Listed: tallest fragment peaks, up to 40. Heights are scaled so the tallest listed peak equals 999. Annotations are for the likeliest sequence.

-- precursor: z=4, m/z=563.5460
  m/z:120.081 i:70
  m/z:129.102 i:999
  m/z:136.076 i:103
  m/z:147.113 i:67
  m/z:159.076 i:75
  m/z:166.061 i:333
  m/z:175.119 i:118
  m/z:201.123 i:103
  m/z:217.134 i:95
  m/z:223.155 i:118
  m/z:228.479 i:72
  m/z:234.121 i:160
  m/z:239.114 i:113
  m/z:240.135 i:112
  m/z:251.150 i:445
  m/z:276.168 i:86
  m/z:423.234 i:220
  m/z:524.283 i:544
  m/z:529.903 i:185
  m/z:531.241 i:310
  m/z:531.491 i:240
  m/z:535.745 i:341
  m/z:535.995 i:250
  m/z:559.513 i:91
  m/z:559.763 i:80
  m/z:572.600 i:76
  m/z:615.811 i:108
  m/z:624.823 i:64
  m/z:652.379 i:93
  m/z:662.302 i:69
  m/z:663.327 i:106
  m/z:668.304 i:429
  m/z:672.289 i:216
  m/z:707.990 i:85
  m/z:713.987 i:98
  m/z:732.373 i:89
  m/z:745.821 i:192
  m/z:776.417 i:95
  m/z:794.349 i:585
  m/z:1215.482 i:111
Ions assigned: 147.113 y1; 663.327 y6; 776.417 y7; 624.823 b12^2; 129.102 y1-H2O; 615.811 b12-H2O^2
Candidate sequences:
#1 GQHTLKSPPSQSVQLNDSLSK | 60%

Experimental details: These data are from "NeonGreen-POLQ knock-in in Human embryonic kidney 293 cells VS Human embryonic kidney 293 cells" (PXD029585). This one is from Homo sapiens. Sample details: strain: HEK-293T; material: nuclear extract; extract: mNeonGreen-Trap immunoprecipitation. Protease: trypsin. Setup: Orbitrap Exploris 480, HCD.